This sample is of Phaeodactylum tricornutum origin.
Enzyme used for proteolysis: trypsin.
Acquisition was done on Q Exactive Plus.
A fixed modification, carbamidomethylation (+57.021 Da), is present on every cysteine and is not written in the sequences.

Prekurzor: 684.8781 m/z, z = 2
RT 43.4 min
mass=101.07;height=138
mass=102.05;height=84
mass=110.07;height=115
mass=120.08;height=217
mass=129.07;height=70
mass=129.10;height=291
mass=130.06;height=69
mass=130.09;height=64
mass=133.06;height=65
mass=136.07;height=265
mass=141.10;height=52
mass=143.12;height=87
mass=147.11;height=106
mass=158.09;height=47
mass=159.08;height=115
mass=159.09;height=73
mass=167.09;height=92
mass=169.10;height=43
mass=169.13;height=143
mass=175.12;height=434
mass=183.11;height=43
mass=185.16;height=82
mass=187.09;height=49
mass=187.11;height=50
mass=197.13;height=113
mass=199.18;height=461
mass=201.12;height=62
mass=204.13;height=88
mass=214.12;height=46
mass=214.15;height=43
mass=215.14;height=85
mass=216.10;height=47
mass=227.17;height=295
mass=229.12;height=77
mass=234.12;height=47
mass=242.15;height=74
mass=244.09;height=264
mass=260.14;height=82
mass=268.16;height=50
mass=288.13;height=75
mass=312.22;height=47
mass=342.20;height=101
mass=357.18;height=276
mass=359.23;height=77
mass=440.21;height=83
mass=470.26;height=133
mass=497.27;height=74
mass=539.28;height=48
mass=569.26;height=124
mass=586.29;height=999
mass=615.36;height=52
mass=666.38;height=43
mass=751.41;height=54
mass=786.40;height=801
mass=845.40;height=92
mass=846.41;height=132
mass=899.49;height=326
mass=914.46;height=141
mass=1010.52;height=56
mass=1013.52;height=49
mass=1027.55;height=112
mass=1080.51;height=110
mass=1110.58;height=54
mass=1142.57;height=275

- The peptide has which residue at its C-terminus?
  Arginine (R).

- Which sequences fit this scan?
  ILDQLTVPANER
Certainty: almost certain
Also possible: none found

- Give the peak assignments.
  586.29 (y5), 786.40 (y7), 199.18 (a2), 175.12 (y1), 899.49 (y8), 227.17 (b2), 357.18 (internal LDQ), 1142.57 (y10), 244.09 (internal DQ), 169.13 (internal VP-CO), 101.07 (imm(Q)), 470.26 (b4), 569.26 (y5-NH3), 197.13 (internal VP), 1027.55 (y9), 342.20 (b3), 215.14 (internal LT), 102.05 (imm(E)), 229.12 (internal LD), 242.15 (internal QL), 201.12 (internal TV), 1010.52 (y9-NH3), 141.10 (internal PA-CO), 268.16 (internal VPA), 216.10 (internal DQ-CO), 158.09 (y1-NH3), 169.10 (internal PA), 183.11 (internal TV-H2O), 666.38 (b6-H2O), 214.15 (internal QL-CO)